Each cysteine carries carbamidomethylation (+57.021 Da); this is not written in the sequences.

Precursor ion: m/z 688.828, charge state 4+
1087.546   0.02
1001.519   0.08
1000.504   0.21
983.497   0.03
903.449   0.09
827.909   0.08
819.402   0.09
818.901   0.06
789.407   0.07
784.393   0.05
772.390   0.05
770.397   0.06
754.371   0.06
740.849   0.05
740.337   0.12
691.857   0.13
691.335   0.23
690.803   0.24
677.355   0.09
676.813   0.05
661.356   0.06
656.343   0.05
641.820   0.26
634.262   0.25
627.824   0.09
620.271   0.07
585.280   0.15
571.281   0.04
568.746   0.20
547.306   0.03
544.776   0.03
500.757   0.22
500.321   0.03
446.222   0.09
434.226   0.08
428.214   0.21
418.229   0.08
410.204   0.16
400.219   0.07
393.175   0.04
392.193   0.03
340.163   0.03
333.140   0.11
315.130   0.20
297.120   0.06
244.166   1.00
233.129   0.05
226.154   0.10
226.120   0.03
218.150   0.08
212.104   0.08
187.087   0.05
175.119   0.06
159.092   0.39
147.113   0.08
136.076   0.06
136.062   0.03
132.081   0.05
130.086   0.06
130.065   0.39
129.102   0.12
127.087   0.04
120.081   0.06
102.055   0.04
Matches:
1. RS(+79.97)QERDNLGMLVWSPNQNLSEAK (very strong, 99%)
PTMs: phosphorylation on S2
Chemical formula: C112H183N36O41PS
Calculated monoisotopic mass: 2751.2800 Da
Share of listed intensity explained: 42%
Bond coverage: 13 of 22
Observed mass: 2751.283 Da
Order not shown by the fragments: R1-G9, S20-E21
What each peak is:
  102.055 E immonium
  129.102 y1-H2O+
  130.086 y1-NH3+
  147.113 y1+
  159.092 W immonium
  218.150 y2+
  340.163 internal PNQ
  434.226 y4+
  500.757 y9++
  547.306 y5+
  568.746 b9++
  585.280 b10-H3PO4++
  634.262 b10++
  641.820 b11-H3PO4++
  661.356 y6+
  690.803 b11++
  740.337 b12++
  754.371 b6-H3PO4+
  772.390 y7-NH3+
  784.393 b13-H3PO4++
  789.407 y7+
  827.909 b14-H3PO4++
  903.449 y8+
  983.497 y9-NH3+
  1000.504 y9+
  1087.546 y10+

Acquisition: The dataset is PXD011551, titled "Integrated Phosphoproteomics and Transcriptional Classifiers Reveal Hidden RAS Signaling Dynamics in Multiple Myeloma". The sample was prepared from Homo sapiens. Sample conditions: health: multiple myeloma; strain: AMO-1; extract: phosphopeptide enrichment (Fe3+-IMAC). Peptides were generated by digestion with trypsin. Spectra were recorded on Q Exactive Plus using HCD fragmentation.